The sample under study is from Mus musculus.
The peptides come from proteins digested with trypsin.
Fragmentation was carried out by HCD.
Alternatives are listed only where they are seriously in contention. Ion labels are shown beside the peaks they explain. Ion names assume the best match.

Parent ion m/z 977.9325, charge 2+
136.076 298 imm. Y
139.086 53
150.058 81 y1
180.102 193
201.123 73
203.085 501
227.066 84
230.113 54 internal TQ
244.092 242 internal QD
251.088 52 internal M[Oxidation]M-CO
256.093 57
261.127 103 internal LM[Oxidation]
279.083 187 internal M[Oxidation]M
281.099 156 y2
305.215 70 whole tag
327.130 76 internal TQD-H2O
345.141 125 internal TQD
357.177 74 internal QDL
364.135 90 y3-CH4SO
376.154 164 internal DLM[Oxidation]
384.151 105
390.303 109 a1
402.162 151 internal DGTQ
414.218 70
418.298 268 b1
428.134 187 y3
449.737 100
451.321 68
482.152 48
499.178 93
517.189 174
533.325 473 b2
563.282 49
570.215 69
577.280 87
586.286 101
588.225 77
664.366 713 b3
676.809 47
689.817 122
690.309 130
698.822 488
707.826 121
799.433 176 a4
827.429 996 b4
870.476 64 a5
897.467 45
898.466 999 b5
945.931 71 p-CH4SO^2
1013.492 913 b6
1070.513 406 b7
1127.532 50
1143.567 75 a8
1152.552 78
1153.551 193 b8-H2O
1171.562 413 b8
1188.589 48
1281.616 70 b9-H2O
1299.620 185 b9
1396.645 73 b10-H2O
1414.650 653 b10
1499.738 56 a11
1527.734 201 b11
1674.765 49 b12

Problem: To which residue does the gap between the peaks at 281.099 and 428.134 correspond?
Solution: Gap of 147.035 observed, consistent with residue mass 147.035 for methionine (M) with oxidation.

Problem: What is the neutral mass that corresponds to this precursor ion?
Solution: Taking the proton mass 1.00728 off the m/z and then multiplying by 2 gives 1953.850 Da.

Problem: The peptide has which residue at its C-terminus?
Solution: M, that is, methionine.

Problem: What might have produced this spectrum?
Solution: [TMTpro]-IDMYADGTQDLM[Oxidation]MM, 95% or [TMTpro]-IDMYADGTQDLMM[Oxidation]M, 5%
The fragments leave the site open.

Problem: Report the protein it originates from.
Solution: Glutathione S-transferase A4 (Gsta4, P24472), residues 92 to 105.

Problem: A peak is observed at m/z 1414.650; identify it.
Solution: The signal at m/z 1414.650 corresponds to b10, namely the first 10 residues (IDMYADGTQD), charge 1+.

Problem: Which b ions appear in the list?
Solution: b1, b2, b3, b4, b5, b6, b7, b8, b9, b10, b11 and b12.

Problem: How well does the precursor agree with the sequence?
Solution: By calculation the m/z is 977.9331, which means an error of -0.6 ppm.